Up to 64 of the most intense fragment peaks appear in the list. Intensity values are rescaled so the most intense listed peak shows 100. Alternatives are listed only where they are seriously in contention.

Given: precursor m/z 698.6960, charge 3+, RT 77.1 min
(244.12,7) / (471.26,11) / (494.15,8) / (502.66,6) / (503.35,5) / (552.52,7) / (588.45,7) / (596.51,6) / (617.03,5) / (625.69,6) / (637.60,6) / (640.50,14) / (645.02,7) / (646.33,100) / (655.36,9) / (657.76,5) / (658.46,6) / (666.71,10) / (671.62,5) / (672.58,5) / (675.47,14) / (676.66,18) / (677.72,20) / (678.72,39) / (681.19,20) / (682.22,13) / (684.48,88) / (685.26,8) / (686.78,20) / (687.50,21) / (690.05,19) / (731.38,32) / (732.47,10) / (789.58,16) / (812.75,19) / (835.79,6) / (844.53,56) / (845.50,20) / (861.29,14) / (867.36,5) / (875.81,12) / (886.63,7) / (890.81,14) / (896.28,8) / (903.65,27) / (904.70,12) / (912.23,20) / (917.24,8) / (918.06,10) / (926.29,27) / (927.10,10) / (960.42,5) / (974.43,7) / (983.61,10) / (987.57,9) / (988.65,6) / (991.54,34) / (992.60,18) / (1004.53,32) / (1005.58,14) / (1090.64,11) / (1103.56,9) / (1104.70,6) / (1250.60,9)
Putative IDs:
1) (carb)-DRGVPYLFVTNNSSRTPK [likely, 75%]
Peak assignments:
244.12 y2
471.26 b4
552.52 y10^2
588.45 y5
596.51 b10^2
617.03 y11-H2O^2
646.33 y17^3
658.46 y6-NH3
675.47 y6
731.38 b6
732.47 b6 isotope
789.58 y7
812.75 y14^2
844.53 b7
845.50 b7 isotope
875.81 b15^2
886.63 y8-NH3
890.81 y16^2
903.65 y8
904.70 y8 isotope
917.24 b16-H2O^2
926.29 b16^2
987.57 y9-NH3
988.65 y9-NH3 isotope
991.54 b8
992.60 b8 isotope
1004.53 y9
1005.58 y9 isotope
1090.64 b9
1103.56 y10
1104.70 y10 isotope
1250.60 y11

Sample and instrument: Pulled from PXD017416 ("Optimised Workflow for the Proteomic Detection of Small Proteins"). The sample material stems from Bacillus subtilis subsp. subtilis str. 168. Enzymatic digestion was performed using trypsin. Fragmentation used: CID. Fragment m/z values are accurate only to about 0.5.